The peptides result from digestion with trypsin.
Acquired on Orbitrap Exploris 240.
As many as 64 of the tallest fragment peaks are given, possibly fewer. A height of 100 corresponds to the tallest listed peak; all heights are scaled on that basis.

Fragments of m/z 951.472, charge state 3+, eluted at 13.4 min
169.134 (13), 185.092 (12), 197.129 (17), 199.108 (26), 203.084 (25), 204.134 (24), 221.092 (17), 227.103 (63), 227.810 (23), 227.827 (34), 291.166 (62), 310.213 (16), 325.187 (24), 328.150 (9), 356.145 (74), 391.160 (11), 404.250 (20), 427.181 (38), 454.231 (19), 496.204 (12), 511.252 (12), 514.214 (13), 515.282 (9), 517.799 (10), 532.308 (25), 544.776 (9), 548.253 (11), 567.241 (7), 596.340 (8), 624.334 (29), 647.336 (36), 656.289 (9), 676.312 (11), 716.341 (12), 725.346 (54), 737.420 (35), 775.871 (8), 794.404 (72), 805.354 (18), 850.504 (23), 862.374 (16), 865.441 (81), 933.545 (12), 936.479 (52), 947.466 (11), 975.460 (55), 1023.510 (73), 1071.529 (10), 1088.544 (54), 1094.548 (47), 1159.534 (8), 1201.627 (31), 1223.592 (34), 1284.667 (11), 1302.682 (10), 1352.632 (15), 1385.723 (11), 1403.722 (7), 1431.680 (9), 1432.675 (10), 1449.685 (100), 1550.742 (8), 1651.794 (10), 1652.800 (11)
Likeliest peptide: YGMPVQEGILITTPEEASAAFDQISGK
ID confidence: almost certain
PTMs: none
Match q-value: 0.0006
Observed mass: 2851.394 Da
Residues the ladder does not order: Y1-G2, M3-V5, G26-K27
What each peak is:
169.134 → int(PV-CO)
197.129 → int(PV)
199.108 → int(TP)
203.084 → b2-H2O
204.134 → y2
221.092 → b2
227.103 → int(PE)
291.166 → y3
325.187 → int(PVQ)
328.150 → int(TPE)
356.145 → int(PEE)
391.160 → int(FDQ)
404.250 → y4
427.181 → int(PEEA)
454.231 → int(PVQE)
511.252 → int(PVQEG)
514.214 → int(PEEAS)
515.282 → y5-NH3
532.308 → y5
548.253 → b5
624.334 → int(PVQEGI)
647.336 → y6
676.312 → b6
716.341 → y14-H2O++
725.346 → y14++
775.871 → y15++
794.404 → y7
805.354 → b7
862.374 → b8
865.441 → y8
936.479 → y9
947.466 → a9
975.460 → b9
1023.510 → y10
1088.544 → b10
1094.548 → y11
1201.627 → b11
1223.592 → y12
1284.667 → b12-H2O
1302.682 → b12
1352.632 → y13
1385.723 → b13-H2O
1403.722 → b13
1431.680 → y14-H2O
1432.675 → y14-H2O isotope
1449.685 → y14
1550.742 → y15
1651.794 → y16
1652.800 → y16 isotope